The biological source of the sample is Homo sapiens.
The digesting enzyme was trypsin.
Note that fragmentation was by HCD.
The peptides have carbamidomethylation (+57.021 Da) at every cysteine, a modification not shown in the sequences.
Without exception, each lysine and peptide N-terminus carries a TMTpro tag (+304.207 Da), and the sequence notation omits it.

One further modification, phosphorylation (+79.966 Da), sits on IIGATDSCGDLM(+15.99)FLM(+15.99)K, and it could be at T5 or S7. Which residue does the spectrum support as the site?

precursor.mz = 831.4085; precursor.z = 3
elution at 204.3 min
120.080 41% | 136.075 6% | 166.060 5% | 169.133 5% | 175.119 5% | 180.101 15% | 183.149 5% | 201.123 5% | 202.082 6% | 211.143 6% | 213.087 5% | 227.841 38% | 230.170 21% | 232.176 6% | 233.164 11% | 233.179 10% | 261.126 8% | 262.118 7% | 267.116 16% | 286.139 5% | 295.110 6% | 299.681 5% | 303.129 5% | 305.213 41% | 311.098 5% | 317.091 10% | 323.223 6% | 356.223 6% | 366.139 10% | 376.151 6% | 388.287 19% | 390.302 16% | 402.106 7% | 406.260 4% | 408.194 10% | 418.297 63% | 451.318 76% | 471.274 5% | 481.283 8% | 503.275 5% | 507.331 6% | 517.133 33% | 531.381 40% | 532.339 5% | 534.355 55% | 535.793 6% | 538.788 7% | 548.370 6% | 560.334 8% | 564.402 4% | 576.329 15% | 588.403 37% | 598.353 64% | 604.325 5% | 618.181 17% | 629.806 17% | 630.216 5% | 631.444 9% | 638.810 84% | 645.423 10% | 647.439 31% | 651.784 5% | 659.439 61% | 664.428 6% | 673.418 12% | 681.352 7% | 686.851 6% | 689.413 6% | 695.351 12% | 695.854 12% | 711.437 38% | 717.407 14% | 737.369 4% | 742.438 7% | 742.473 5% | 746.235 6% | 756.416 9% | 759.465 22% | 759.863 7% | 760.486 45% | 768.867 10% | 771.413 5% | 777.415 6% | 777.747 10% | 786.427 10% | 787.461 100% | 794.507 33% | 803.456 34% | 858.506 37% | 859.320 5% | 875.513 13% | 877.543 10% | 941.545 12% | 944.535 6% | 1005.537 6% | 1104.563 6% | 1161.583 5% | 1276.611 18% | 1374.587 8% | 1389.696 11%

With the modification on S7 there is a fit to b5 at 760.486 and b6 at 875.513; with it on T5 there is not. The position is S7, as in IIGATDS(+79.97)CGDLM(+15.99)FLM(+15.99)K.

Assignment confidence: firm, 99%
Annotated peaks: y1 at 451.318; y2 at 598.353; y2²⁺ at 299.681; y3 at 711.437; y3²⁺ at 356.223; y4 at 858.506; y5 at 1005.537; y5²⁺ at 503.275; b1 at 418.297; b2 at 531.381; b3 at 588.403; b4 at 659.439; b5 at 760.486; b6 at 875.513; b10 at 1374.587; y2-CH4SO at 534.355; y3-CH4SO at 647.439; y4-CH4SO at 794.507; y5-CH4SO at 941.545; y5-CH4SO²⁺ at 471.274; b5-H2O at 742.473; b7-H3PO4 at 944.535; b8-H3PO4 at 1104.563; b9-H3PO4 at 1161.583; b10-H3PO4 at 1276.611; b11-H3PO4 at 1389.696; a1 at 390.302; a4 at 631.444; GDL internal at 286.139; DLM(+15.99) internal at 376.151; LM(+15.99)F internal at 408.194; imm(F) at 120.080; whole tag at 305.213